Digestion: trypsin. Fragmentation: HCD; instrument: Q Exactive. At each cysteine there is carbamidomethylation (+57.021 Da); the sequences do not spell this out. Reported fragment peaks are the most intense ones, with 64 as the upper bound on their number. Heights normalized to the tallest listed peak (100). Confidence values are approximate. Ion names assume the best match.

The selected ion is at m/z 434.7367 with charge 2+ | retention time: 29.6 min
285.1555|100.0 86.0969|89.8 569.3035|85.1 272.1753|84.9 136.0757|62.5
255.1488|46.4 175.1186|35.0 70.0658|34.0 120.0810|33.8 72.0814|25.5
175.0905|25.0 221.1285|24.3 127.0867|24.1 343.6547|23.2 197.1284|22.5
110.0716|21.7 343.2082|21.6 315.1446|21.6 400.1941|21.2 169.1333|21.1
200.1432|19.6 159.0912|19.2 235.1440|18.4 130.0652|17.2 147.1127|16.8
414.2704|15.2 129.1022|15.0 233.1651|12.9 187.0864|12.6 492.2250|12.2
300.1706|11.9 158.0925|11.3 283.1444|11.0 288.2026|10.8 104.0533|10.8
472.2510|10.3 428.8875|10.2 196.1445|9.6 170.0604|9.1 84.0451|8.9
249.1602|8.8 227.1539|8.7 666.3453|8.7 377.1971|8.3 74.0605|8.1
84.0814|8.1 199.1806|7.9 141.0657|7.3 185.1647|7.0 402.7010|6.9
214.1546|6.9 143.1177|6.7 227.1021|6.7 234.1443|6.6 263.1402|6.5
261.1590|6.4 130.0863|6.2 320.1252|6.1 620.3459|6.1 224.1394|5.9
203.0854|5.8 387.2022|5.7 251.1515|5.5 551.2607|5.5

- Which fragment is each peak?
  175.1186 y1, 343.2082 y3, 472.2510 y4, 569.3035 y5, 285.1555 y5++, 300.1706 b2, 158.0925 y1-NH3, 227.1021 PE internal, 70.0658 imm(P), 84.0451 imm(E-H2O), 86.0969 imm(L/I), 159.0912 imm(W)

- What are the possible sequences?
    WLPEAPR - very high, 99%